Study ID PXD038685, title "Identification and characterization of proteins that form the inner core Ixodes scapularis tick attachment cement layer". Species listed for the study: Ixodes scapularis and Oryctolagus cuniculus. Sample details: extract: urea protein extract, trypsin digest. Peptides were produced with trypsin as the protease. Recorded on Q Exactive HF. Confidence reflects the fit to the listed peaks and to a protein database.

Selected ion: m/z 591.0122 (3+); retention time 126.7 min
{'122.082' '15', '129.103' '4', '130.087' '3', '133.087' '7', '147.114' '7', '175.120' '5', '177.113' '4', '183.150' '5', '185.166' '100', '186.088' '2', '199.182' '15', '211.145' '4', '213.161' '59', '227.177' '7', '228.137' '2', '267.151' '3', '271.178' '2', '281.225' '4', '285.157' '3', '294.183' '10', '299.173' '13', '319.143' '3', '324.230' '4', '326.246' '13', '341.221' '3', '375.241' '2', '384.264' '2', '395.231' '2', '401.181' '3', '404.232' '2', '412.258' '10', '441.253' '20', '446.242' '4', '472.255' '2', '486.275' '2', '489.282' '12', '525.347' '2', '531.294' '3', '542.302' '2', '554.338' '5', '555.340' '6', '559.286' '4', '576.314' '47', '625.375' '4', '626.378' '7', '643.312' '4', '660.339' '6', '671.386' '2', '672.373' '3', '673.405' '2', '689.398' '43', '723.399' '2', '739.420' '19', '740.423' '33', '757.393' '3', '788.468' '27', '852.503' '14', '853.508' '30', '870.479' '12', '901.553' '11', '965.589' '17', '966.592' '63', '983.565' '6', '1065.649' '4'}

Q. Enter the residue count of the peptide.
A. Length: 16 residues.

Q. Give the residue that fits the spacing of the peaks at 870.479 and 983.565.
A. The step is 113.086; leucine or isoleucine (L/I) has residue mass 113.084 and matches it.

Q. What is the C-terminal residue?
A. Arginine, R.

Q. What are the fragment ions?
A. 175.120 = y1+ +R | 375.241 = y3+ +SL | 489.282 = y4+ +N | 576.314 = y5+ +S | 689.398 = y6+ +I | 788.468 = y7+ +V | 901.553 = y8+ +I | 285.157 = b3+ +IGN | 531.294 = b5+ +FV | 660.339 = b6+ +E | 757.393 = b7+ +P | 870.479 = b8+ +I | 983.565 = b9+ +I | 271.178 = y2-NH3+ | 472.255 = y4-NH3+ | 559.286 = y5-NH3+ | 671.386 = y6-H2O+ | 672.373 = y6-NH3+ | 643.312 = b6-NH3+ | 319.143 = internal-GNF | 324.230 = internal-PII | 326.246 = internal-IIV

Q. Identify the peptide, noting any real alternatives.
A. IGNFVEPIIVISNSLR
Estimated probability: 99%

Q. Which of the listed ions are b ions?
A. b3, b5, b6, b7, b8 and b9.

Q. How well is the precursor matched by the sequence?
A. m/z calculated: 591.0086. Resulting error: +6.1 ppm.

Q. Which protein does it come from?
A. Secreted protein, putative (8041209, B7QH79, Ixodes scapularis), residues 222 to 237.

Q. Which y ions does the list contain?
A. y1, y3, y4, y5, y6, y7 and y8.